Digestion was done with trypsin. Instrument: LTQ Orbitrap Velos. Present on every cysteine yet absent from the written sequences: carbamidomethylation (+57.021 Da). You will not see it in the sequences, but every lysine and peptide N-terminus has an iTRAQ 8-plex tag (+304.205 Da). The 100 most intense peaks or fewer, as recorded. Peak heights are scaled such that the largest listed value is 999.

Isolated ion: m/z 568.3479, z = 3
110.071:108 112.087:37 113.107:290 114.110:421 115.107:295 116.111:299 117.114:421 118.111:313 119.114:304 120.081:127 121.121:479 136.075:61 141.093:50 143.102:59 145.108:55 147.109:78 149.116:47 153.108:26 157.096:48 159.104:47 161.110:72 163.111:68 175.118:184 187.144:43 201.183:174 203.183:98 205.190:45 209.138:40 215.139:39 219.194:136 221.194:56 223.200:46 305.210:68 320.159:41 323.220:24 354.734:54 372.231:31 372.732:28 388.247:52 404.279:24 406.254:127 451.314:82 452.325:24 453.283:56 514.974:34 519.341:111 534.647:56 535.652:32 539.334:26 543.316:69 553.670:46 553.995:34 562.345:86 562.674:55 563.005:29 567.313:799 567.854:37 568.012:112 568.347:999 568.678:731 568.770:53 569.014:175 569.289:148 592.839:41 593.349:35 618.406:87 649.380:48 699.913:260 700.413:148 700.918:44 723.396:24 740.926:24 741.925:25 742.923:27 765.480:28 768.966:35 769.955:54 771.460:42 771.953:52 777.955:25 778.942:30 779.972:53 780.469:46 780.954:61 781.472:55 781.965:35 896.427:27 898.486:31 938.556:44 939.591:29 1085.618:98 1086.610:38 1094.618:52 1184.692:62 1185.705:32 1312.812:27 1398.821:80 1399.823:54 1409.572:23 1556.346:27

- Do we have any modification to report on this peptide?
  Modifications to report: none.

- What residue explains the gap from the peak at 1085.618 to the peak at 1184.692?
  Between the peaks lies a gap of 99.074, matching valine (V), for which the residue mass is 99.068.

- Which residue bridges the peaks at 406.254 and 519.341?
  The match is leucine or isoleucine (L/I): gap 113.087, residue mass 113.084.

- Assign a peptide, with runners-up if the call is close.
  TIVFTETKR [very strong]

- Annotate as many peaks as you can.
  112.087 immonium R-NH3
113.107 reporter ion
114.110 reporter ion
115.107 reporter ion
116.111 reporter ion
117.114 reporter ion
118.111 reporter ion
119.114 reporter ion
121.121 reporter ion
175.118 y1
305.210 intact tag
354.734 y3²⁺
406.254 b1
519.341 b2
543.316 y6²⁺
562.345 precursor-H2O³⁺
562.674 precursor-H2O³⁺ 13C
563.005 precursor-H2O³⁺ 13C2
568.347 precursor³⁺
568.678 precursor³⁺ 13C
569.014 precursor³⁺ 13C2
592.839 y7²⁺
618.406 b3
649.380 y8²⁺
765.480 b4
938.556 y5
1085.618 y6
1184.692 y7
1185.705 y7 13C

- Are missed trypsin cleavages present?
  1 in total, after K8.

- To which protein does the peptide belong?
  RNA helicase (PHATRDRAFT_27821, B7G0R3), residues 438 to 446.